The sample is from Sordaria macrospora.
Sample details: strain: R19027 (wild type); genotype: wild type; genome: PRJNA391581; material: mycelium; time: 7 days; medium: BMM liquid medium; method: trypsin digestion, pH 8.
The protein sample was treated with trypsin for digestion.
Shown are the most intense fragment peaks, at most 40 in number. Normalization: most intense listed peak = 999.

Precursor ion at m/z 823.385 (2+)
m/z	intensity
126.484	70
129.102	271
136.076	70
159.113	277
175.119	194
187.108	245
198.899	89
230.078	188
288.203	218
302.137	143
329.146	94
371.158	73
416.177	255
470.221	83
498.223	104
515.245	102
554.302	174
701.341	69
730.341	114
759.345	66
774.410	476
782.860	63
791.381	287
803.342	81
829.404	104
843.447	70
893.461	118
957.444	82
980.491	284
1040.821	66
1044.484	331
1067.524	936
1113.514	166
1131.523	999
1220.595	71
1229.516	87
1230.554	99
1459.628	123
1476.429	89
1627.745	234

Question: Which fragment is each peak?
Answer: y1 = 175.119, y2 = 288.203, y4 = 554.302, y5 = 701.341, y6 = 829.404, y7 = 957.444, y8 = 1044.484, y9 = 1131.523, y12^2 = 730.341, b2 = 187.108, b3 = 302.137, b4 = 416.177, b5 = 515.245, b11 = 1229.516, y7-CH4SO = 893.461, y7-H2O^2 = 470.221, y8-CH4SO = 980.491, y9-CH4SO = 1067.524, y9-H2O = 1113.514, b5-NH3 = 498.223, a2 = 159.113, prec-CH4SO^2 = 791.381, int DN = 230.078, int VDN = 329.146

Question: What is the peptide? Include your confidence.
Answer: SVDNVSSQQM[Oxidation]HEIR
Probability correct: 0.99

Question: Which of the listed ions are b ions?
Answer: b2, b3, b4, b5 and b11.